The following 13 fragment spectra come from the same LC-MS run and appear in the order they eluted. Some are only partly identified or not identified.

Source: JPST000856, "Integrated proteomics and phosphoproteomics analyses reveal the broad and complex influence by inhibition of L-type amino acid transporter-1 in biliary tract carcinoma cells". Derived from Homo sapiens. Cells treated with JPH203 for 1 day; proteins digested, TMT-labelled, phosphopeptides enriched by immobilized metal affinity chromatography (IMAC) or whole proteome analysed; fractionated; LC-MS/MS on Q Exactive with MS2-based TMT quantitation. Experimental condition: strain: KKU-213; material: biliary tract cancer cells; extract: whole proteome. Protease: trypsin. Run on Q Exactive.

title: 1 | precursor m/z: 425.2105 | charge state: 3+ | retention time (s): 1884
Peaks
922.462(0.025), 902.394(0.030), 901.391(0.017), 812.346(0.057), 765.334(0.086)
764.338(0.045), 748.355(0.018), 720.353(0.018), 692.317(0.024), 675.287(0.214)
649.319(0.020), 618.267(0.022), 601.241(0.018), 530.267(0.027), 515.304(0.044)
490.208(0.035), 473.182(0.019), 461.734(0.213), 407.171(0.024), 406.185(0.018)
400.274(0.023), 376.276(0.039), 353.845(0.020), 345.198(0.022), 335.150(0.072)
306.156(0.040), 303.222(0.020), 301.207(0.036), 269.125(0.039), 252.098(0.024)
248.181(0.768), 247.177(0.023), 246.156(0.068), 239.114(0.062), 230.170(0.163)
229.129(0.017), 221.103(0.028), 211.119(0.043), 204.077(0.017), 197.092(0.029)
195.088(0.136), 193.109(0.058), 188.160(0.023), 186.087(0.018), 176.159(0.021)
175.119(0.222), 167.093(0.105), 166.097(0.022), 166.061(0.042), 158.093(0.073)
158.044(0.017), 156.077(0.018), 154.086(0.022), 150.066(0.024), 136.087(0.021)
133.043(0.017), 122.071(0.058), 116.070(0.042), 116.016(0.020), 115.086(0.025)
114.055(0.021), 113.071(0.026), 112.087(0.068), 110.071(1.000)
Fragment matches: -
Hits: no reliable match

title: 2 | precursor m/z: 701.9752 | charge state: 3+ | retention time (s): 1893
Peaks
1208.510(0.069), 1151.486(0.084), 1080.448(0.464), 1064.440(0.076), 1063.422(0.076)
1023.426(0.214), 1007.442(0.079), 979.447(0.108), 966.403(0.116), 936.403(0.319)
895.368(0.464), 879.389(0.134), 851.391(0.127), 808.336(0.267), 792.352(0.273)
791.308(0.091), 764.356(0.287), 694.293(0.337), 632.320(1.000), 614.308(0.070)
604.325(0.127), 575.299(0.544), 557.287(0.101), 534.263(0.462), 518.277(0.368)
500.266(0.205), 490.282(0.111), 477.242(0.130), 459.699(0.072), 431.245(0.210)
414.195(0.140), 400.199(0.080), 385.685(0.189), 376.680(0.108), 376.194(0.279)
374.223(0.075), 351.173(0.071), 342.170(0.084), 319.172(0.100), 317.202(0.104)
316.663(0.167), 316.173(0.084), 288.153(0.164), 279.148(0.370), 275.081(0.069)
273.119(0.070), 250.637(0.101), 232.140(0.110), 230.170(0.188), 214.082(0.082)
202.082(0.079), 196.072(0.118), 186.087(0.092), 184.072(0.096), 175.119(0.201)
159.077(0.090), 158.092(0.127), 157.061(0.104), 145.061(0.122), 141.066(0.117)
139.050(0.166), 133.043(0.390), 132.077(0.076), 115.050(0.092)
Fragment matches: -
Hits: none found

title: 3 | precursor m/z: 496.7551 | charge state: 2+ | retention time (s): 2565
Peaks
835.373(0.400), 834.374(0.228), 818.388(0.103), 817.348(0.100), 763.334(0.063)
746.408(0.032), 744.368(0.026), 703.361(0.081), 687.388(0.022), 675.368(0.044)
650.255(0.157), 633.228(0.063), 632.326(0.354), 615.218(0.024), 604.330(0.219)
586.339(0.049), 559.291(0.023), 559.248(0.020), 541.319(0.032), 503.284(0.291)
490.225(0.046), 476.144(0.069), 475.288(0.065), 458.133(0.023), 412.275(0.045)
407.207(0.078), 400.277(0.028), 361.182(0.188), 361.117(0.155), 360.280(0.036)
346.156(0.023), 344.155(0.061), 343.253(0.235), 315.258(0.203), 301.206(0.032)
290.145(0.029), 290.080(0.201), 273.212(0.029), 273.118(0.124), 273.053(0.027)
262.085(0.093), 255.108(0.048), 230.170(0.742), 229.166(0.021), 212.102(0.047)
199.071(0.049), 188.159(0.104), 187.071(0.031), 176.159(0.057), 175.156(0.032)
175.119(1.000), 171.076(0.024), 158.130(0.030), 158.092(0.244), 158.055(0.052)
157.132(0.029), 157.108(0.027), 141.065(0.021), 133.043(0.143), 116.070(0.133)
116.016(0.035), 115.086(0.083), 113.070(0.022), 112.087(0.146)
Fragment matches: -
Hits: unassigned

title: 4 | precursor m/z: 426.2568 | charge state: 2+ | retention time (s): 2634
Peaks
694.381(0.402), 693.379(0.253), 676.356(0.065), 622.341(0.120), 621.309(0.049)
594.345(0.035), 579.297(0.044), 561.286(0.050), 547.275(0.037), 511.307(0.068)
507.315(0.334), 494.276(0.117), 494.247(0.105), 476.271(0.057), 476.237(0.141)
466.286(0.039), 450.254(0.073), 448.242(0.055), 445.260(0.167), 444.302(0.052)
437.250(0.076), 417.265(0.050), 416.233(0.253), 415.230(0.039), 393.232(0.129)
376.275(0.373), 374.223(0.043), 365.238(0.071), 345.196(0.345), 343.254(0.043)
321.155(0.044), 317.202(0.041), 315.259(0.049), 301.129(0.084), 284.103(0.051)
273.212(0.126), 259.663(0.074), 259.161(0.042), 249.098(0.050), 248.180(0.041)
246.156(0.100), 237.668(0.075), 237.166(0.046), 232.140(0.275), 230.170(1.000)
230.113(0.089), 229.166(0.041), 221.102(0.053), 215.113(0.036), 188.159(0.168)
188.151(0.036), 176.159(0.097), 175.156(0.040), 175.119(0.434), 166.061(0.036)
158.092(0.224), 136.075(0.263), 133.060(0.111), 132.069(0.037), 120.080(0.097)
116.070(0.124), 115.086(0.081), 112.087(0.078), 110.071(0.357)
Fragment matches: -
Hits: none found

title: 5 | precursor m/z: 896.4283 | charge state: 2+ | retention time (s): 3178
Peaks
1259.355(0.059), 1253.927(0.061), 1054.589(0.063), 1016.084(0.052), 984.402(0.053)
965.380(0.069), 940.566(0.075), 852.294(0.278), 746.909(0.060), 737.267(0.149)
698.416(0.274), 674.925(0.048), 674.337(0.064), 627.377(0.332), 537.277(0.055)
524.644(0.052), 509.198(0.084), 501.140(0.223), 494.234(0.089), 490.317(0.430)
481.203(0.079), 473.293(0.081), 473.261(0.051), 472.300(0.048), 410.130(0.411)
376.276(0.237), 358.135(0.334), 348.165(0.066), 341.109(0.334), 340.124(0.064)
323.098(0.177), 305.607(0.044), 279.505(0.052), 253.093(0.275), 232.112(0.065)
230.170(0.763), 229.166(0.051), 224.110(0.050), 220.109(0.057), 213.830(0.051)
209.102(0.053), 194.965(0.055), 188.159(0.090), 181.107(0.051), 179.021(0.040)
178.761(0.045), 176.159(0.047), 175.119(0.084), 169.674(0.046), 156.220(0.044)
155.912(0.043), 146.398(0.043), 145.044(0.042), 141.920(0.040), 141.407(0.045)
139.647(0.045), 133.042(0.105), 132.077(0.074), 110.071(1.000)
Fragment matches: -
Hits: not identified

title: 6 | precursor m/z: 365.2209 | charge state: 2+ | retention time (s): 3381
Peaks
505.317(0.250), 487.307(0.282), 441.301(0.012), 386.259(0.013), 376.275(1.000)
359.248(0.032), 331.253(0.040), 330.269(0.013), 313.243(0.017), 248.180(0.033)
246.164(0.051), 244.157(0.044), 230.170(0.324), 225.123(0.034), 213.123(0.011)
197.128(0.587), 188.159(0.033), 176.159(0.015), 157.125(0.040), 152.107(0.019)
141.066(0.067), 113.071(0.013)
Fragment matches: -
Hits: no reliable match

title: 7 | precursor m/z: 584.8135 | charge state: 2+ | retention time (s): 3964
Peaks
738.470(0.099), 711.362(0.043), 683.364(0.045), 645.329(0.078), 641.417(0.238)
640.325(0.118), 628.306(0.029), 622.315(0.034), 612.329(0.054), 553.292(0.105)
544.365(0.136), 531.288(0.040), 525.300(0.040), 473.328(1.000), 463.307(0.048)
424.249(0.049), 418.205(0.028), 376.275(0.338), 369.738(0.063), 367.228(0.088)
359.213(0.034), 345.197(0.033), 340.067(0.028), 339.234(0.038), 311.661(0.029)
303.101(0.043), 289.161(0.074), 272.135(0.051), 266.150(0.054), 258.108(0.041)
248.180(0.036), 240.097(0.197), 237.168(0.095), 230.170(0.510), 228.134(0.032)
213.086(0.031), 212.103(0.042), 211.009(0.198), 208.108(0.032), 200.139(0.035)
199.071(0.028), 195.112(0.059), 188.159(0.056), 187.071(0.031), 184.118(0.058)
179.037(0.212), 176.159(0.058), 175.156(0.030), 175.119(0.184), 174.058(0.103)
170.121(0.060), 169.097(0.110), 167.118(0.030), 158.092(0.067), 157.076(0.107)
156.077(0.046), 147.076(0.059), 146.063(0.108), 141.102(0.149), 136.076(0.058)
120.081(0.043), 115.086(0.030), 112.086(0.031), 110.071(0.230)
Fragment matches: 473.33 y2, 230.17 cleaved tag, 376.28 y1, 641.42 y4, 544.37 y3, 146.06 a1, 174.06 b1, 738.47 y5, 369.74 y5++, 266.15 PPA internal, 303.10 b2
Hits:
* (ac)-MEQPPAPK(tmt), fairly high

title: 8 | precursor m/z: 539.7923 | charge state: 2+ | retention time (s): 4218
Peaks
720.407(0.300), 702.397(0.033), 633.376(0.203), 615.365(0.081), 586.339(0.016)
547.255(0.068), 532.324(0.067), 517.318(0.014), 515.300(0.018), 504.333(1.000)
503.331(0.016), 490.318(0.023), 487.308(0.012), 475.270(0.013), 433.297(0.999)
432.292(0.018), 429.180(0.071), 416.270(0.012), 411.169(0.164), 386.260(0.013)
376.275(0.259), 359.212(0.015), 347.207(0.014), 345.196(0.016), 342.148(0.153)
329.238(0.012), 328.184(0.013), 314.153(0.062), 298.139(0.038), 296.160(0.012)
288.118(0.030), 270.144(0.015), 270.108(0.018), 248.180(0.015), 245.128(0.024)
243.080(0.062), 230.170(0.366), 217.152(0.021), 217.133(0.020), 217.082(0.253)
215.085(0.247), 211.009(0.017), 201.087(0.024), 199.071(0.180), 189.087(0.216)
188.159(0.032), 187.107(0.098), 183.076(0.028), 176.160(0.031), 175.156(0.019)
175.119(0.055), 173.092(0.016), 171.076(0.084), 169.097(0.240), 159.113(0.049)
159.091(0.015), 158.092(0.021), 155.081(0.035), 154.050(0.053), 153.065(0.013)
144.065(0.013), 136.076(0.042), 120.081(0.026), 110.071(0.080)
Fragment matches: -
Hits: no peptide assigned

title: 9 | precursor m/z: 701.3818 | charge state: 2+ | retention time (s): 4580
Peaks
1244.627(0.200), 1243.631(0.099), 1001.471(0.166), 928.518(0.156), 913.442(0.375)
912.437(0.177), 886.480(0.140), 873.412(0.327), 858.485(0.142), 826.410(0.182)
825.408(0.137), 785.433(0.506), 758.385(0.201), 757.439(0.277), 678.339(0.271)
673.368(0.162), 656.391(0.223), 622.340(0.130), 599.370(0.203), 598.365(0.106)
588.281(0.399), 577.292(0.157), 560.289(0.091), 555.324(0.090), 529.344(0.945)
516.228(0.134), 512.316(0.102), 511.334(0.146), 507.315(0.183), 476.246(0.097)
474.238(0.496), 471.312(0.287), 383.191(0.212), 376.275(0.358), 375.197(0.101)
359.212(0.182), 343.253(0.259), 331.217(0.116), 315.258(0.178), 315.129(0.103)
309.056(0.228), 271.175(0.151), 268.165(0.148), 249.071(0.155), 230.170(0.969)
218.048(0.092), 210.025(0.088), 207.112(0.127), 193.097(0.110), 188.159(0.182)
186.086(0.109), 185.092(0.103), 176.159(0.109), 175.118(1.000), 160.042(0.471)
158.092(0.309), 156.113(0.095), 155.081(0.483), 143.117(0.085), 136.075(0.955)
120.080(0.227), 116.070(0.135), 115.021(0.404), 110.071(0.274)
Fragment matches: -
Hits: unknown

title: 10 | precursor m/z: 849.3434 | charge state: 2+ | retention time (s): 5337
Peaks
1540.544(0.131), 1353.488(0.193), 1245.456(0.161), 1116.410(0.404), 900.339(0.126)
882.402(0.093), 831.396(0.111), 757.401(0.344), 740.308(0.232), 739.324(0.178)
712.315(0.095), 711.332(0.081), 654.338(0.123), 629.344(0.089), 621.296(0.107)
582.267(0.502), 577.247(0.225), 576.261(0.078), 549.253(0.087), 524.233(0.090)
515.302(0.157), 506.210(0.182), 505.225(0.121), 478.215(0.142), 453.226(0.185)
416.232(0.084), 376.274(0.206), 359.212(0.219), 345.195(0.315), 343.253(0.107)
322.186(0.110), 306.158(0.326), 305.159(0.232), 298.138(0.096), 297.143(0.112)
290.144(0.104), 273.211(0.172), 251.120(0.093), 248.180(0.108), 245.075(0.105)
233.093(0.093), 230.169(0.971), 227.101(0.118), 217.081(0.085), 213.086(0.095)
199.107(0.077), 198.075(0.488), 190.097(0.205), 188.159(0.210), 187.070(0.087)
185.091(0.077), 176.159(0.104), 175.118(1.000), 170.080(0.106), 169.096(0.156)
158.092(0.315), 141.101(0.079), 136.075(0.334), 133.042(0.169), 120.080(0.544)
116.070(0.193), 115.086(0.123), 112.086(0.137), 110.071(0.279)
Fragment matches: 175.12 y1, 230.17 cleaved tag, 120.08 F immonium, 582.27 y4, 1116.41 b6, 306.16 y2, 158.09 y1-NH3, 453.23 y3, 133.04 C(cam) immonium, 1245.46 b7, 112.09 R-NH3 immonium, 505.23 b2
Hits:
* (tmt)-C(cam)DQC(cam)S(ph)REFMR, low

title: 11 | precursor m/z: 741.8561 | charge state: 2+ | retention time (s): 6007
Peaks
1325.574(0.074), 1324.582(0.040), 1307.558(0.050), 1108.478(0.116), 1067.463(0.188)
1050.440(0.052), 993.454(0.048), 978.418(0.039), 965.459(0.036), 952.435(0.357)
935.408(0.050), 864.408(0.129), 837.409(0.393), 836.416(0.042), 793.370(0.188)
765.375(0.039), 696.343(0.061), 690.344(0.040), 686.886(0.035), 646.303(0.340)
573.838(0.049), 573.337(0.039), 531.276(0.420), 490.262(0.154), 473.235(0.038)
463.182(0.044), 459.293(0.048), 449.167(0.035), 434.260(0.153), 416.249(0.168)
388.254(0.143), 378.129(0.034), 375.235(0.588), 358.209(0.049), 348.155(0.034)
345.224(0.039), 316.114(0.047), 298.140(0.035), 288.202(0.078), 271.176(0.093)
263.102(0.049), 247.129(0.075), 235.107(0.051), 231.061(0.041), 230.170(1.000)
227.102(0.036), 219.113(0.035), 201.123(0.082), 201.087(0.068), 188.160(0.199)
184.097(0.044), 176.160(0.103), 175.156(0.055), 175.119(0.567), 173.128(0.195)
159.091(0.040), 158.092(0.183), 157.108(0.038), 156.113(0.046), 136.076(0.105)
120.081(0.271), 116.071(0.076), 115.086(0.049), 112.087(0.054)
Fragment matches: -
Hits: no peptide assigned

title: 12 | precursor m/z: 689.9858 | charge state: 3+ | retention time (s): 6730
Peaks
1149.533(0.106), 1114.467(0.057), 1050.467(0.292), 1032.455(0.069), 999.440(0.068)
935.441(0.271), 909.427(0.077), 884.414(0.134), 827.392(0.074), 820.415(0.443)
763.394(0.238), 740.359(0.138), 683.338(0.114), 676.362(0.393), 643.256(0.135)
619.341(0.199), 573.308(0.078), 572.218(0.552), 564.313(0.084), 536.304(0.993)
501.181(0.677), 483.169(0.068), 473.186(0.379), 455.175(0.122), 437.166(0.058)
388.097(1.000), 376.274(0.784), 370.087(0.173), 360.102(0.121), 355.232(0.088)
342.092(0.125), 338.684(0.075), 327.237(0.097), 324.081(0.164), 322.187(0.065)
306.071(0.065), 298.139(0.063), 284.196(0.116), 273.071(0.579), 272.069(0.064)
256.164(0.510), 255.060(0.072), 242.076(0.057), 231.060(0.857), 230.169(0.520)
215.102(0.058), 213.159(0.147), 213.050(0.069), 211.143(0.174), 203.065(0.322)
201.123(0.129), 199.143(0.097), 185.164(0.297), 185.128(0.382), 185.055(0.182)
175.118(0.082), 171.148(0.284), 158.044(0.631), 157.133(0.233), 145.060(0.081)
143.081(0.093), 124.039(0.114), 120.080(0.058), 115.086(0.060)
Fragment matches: -
Hits: unknown

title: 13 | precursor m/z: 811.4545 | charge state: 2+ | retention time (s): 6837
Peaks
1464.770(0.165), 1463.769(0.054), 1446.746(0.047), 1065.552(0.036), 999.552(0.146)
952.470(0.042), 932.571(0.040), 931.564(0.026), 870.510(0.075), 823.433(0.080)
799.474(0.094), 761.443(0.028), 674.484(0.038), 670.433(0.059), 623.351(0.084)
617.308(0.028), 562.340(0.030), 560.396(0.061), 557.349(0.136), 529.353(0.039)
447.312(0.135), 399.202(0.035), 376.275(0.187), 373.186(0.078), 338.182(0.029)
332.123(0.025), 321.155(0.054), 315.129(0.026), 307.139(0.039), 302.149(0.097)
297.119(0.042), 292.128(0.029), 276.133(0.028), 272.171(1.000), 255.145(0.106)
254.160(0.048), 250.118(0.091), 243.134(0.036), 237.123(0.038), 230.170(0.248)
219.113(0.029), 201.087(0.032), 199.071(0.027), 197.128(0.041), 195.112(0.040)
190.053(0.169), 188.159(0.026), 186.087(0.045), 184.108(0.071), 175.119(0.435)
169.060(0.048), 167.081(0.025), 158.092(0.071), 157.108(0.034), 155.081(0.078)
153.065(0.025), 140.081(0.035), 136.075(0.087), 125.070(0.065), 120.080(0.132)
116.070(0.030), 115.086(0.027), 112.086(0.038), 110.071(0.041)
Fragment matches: -
Hits: unassigned